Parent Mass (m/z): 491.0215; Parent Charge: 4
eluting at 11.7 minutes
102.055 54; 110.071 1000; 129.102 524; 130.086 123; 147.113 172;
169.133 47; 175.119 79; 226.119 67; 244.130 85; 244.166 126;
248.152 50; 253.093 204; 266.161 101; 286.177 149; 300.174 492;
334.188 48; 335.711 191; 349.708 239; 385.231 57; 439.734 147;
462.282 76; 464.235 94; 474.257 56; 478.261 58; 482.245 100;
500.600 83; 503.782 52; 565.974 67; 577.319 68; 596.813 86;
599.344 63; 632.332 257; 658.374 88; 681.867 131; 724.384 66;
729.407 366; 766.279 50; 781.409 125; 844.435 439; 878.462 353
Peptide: HKPVHVAADKPGFLSTEK
How sure: 99%
Other possibilities: nothing close
PTMs: none
Theoretical neutral mass: 1960.0530 Da
Precursor mass error: +2.0 ppm
Cleavages seen: 12 of 17
Fragment assignments:
102.055 54 (Imm-E); 110.071 1000 (Imm-H); 129.102 524 (y1-H2O); 130.086 123 (y1-NH3); 147.113 172 (y1);
169.133 47 (unknown); 175.119 79 (unknown); 226.119 67 (unknown); 244.130 85 (int DK); 244.166 126 (unknown);
248.152 50 (b2-H2O); 253.093 204 (unknown); 266.161 101 (b2); 286.177 149 (unknown); 300.174 492 (b5^2+);
334.188 48 (int PVH); 335.711 191 (unknown); 349.708 239 (b6^2+); 385.231 57 (b7^2+); 439.734 147 (y8^2+);
462.282 76 (b4); 464.235 94 (y4); 474.257 56 (unknown); 478.261 58 (b9^2+); 482.245 100 (unknown);
500.600 83 (y14^3+); 503.782 52 (y9^2+); 565.974 67 (y16^3+); 577.319 68 (y5); 596.813 86 (y11^2+);
599.344 63 (b5); 632.332 257 (y12^2+); 658.374 88 (unknown); 681.867 131 (y13^2+); 724.384 66 (y6);
729.407 366 (unknown); 766.279 50 (unknown); 781.409 125 (y7); 844.435 439 (unknown); 878.462 353 (y8)

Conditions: Species: Akkermansia muciniphila ATCC BAA-835. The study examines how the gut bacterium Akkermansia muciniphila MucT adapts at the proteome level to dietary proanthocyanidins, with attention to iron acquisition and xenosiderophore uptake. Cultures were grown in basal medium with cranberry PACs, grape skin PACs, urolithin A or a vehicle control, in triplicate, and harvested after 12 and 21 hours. Experimental condition: strain: MucT (ATCC BAA-835); material: cells; medium: basal medium; treatment: vehicle control; time: 21 h. Cleavage enzyme: trypsin. Instrument and fragmentation method: Orbitrap Exploris 480, HCD.